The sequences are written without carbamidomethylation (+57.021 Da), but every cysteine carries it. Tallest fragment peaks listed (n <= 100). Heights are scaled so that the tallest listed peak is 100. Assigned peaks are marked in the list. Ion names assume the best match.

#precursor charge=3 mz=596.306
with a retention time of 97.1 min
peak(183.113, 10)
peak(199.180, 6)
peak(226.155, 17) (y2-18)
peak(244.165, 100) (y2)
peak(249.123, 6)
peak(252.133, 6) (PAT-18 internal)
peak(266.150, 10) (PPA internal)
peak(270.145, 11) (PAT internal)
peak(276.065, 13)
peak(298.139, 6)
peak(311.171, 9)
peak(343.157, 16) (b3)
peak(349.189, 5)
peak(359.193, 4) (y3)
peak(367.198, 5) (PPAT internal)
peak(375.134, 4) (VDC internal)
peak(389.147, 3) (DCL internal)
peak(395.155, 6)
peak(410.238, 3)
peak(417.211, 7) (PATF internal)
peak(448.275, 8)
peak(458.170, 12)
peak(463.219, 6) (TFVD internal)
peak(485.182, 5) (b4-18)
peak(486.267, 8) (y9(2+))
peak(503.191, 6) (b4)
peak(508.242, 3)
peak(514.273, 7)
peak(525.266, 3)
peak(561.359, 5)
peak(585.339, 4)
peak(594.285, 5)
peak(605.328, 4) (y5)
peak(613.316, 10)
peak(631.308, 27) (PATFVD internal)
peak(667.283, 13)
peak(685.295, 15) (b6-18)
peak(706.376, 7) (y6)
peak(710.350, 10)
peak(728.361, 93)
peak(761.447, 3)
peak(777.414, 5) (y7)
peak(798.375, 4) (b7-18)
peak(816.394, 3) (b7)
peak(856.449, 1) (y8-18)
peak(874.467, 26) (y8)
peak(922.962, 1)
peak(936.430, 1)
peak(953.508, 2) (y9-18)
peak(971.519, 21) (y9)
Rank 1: QVDCLSLPPATFVDPK
Certainty: almost certain, 99%
Molecular formula: C80H127N19O25S | Bond coverage: 9 of 15 | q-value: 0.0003 | Observed mass: 1785.896 Da | Order taken from the database: Q1-D3, L5-L7, F12-V13, P15-K16

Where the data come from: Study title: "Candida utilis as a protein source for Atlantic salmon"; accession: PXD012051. Species of origin: Salmo salar. Conditions of this sample: material: blood plasma. The peptides come from proteins digested with trypsin. The measurements were made on Q Exactive.